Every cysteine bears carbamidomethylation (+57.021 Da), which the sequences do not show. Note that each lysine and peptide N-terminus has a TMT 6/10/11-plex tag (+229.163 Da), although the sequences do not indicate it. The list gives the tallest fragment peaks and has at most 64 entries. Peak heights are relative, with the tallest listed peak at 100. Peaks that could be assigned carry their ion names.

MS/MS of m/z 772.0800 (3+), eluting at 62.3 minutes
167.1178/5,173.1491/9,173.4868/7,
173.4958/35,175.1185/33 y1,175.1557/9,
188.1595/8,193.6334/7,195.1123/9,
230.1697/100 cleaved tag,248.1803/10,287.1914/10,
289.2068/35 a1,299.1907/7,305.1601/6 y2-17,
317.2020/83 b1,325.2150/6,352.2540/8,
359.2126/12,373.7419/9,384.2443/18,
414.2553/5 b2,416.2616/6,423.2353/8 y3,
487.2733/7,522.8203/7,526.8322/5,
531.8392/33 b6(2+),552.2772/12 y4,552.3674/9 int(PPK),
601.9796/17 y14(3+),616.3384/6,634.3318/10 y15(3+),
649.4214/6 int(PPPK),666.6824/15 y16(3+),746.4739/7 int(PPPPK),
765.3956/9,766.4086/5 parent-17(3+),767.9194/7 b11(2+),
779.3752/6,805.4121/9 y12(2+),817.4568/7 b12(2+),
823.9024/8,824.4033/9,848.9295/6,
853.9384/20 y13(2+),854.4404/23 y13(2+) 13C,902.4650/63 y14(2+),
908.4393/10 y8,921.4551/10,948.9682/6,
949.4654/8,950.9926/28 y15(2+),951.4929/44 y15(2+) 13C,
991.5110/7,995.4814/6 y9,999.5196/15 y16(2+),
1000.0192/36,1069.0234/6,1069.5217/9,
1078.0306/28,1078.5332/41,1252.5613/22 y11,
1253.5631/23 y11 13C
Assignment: SPPPPKPCSGAVEETFR
Match confidence: confident, 99%
PTMs: only the fixed ones | Chemical formula: C97[13C]8H166N24[15N]2O30S | Theoretical neutral mass: 2313.2193 Da | Bonds covered: 13 of 16 | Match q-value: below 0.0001 | Stretches of unproven order: P7-C8, G10-A11, T15-F16

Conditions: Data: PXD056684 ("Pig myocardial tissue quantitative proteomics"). Organism of origin: Sus scrofa domesticus. Experimental condition: strain: Large White; material: myocardial tissue. Enzyme: trypsin. The spectra come from Orbitrap Fusion, and fragmentation was by HCD.